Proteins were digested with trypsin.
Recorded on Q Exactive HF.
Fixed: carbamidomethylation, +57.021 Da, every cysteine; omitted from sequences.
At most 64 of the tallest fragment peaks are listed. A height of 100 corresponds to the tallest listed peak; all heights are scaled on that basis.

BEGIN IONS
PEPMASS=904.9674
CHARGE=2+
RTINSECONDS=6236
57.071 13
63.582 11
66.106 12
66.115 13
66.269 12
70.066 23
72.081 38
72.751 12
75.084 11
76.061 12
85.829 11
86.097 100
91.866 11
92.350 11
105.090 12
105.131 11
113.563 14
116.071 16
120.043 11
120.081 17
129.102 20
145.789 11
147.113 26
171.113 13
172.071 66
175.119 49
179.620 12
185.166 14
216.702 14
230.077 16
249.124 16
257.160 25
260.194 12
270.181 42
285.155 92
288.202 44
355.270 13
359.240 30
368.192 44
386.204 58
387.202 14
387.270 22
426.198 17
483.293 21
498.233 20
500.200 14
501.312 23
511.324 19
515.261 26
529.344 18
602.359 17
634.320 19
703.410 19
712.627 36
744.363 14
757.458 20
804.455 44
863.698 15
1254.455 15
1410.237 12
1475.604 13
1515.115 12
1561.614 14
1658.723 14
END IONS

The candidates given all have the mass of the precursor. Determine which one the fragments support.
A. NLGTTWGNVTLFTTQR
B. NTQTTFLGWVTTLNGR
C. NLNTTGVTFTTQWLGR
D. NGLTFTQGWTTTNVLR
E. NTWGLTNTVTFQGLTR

Selected: D, NGLTFTQGWTTTNVLR. b and y ions with a match: 3 for A, 1 for B, 1 for C, 11 for D and 1 for E.

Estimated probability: 0.99
Peak annotations: L/I immonium = 86.097 | b_3 = 285.155 | b_2 = 172.071 | b_4 = 386.204 | y_1 = 175.119 | y_2 = 288.202 | b_4-H2O = 368.192 | y_7 = 804.455 | V immonium = 72.081 | b_5-H2O = 515.261 | a_3 = 257.160 | y_4 = 501.312 | y_3 = 387.270 | y_6 = 703.410 | b_6 = 634.320 | F immonium = 120.081 | y_5 = 602.359 | internal TF = 249.124 | b_7-H2O = 744.363 | internal GL = 171.113